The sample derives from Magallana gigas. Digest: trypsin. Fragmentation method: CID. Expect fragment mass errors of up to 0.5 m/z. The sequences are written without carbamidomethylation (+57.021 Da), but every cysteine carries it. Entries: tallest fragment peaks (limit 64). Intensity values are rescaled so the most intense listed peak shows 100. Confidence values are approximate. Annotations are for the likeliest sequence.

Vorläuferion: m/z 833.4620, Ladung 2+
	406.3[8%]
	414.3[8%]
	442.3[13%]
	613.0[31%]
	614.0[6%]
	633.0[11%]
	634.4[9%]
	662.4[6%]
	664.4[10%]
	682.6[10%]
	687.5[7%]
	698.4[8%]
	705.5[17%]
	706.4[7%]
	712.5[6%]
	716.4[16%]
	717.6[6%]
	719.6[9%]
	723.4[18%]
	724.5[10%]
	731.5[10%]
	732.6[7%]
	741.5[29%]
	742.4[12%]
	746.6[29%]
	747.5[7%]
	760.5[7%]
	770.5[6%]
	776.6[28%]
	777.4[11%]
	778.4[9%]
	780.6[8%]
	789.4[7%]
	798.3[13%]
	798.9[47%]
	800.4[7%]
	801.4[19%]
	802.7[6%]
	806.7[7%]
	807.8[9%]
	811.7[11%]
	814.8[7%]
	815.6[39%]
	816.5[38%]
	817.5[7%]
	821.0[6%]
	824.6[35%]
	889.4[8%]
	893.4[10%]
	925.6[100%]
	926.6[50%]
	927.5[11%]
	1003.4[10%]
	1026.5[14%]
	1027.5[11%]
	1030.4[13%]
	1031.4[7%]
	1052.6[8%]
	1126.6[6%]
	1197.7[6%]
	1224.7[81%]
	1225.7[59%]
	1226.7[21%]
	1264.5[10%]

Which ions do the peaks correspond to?
414.3 (a5), 442.3 (b5), 613.0 (y12^2), 634.4 (y6), 723.4 (b8-H2O), 724.5 (b8-H2O 13C), 731.5 (y7), 741.5 (b8), 742.4 (b8 13C), 746.6 (y15^2), 824.6 (parent-H2O^2), 925.6 (y9), 926.6 (y9 13C), 1026.5 (y10), 1027.5 (y10 13C), 1224.7 (y12), 1225.7 (y12 13C), 1226.7 (b13)

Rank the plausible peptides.
SSGPIPTTPPPPPPVPK
How sure: 0.99

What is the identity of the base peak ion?
The peak at m/z 925.6 is assigned to y9, which represents the last 9 residues (PPPPPPVPK), charge 1+.

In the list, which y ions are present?
y6, y7, y9, y10, y12 and y15.